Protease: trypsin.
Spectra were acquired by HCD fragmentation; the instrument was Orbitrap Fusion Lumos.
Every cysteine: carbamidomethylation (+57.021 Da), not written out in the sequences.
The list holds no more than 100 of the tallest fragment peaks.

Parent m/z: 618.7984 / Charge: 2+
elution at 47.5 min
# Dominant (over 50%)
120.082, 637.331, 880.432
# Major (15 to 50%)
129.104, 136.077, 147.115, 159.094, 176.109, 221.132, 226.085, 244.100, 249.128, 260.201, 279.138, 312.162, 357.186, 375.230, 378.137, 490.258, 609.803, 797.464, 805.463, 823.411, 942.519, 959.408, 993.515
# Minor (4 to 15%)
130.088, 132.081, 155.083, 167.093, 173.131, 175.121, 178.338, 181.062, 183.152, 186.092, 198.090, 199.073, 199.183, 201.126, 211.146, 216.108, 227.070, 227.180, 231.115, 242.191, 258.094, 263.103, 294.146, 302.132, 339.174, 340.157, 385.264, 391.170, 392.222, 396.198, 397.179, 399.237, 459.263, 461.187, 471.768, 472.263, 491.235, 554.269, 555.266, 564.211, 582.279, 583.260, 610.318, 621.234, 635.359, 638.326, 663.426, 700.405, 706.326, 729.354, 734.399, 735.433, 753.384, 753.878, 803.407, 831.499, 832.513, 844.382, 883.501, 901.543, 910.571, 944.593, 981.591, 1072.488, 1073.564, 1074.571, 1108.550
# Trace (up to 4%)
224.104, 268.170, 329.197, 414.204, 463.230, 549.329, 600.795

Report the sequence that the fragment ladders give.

From precursor m/z 618.7984 and charge 2+, the neutral mass comes to 1235.582 Da.

For the y series, read from the C-terminus and start from water plus a proton (19.018):
y1 147.115: +128.097 = K
y2 260.201: +113.086 = L/I
y3 375.230: +115.029 = D
y4 490.258: +115.028 = D
y5 637.331: +147.073 = F
y6 823.411: +186.080 = W
y7 880.432: +57.021 = G
y8 993.515: +113.083 = L/I
y9 1108.550: +115.035 = D
From the end of the y ladder to the whole peptide (MH+): 128.04 = Q

b series, N-terminal residue first, counted from a proton (1.007):
b 357.186: +356.179 = a gap (residues unknown)
b 414.204: +57.018 = G

QDIGWFDDLK, calculated mass 1235.582 Da, is the peptide that was matched. The ladders do not distinguish L from I.

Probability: 99%
Annotation: 120.082 = F immonium | 129.104 = y(1)-H2O | 130.088 = y(1)-NH3 | 147.115 = y(1) | 159.094 = W immonium | 226.085 = b(2)-H2O | 227.070 = b(2)-NH3 | 242.191 = y(2)-H2O | 260.201 = y(2) | 339.174 = b(3)-H2O | 340.157 = b(3)-NH3 | 357.186 = b(3) | 375.230 = y(3) | 378.137 = FDD internal | 396.198 = b(4)-H2O | 397.179 = b(4)-NH3 | 414.204 = b(4) | 490.258 = y(4) | 582.279 = b(5)-H2O | 583.260 = b(5)-NH3 | 609.803 = precursor-H2O 2+ | 637.331 = y(5) | 823.411 = y(6) | 844.382 = b(7)-H2O | 880.432 = y(7) | 959.408 = b(8)-H2O | 993.515 = y(8) | 1072.488 = b(9)-H2O | 1108.550 = y(9)